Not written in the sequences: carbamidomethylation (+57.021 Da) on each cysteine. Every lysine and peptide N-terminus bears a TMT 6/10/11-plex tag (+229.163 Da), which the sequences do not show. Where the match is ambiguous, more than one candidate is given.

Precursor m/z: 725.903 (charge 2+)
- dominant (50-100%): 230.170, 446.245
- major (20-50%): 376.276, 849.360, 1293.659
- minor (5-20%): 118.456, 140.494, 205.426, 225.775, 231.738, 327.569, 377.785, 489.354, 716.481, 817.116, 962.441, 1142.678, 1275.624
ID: TDCENLLK
Match confidence: 99%
Modified residues: only the fixed ones | Chemical formula: C56[13C]8H109N13[15N]2O20S | Intensity explained: 65% | Cleavages seen: 5 of 7 | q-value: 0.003 | Neutral mass: 1449.791 Da | Cleavage: one end was not made by the enzyme
Labelled peaks: y1 = 376.276 | y2 = 489.354 | y4 = 716.481 | b2 = 446.245 | b5 = 849.360 | b6 = 962.441 | cleaved tag = 230.170

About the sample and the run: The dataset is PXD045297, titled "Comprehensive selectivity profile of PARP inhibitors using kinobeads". Sample origin: Homo sapiens. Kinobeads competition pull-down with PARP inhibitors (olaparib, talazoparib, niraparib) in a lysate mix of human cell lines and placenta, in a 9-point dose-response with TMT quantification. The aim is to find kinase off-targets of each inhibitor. The sample: material: lysate mix of HEK293, K-562, HepG2 cells and placenta; method: kinobeads pull-down, TMT labelled. The digestion used trypsin.